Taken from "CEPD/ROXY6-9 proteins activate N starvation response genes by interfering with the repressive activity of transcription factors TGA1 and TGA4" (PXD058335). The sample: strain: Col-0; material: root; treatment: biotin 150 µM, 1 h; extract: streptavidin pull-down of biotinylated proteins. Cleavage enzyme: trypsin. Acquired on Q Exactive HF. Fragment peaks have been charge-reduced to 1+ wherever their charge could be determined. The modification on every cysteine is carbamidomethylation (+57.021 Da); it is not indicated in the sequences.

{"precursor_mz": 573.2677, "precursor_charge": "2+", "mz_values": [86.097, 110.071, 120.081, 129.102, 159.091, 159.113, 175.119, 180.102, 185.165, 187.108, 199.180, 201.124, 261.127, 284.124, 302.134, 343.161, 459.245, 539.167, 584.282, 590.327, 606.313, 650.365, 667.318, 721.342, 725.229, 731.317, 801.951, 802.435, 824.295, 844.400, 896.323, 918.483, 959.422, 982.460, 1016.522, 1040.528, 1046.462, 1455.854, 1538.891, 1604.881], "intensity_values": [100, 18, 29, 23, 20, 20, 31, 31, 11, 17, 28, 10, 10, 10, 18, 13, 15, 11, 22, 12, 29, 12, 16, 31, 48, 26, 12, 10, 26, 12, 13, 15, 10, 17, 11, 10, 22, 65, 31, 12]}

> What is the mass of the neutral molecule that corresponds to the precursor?
Computed: 1144.521 Da. Method: (m/z − 1.00728) × 2.

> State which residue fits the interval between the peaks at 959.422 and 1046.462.
A gap of 87.040 fits serine (S), residue mass 87.032.

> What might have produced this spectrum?
VSDIM(+15.99)FFDR
ID confidence: secure, 99%
Alternatives: nothing close

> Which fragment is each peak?
| m/z | ion |
|---|---|
| 86.10 | imm. L/I |
| 120.08 | imm. F |
| 159.11 | a2 |
| 175.12 | y1 |
| 187.11 | b2 |
| 284.12 | b3-18 |
| 302.13 | b3 |
| 584.28 | y4 |
| 667.32 | y5-64 |
| 731.32 | y5 |
| 844.40 | y6 |
| 959.42 | y7 |
| 982.46 | y8-64 |
| 1046.46 | y8 |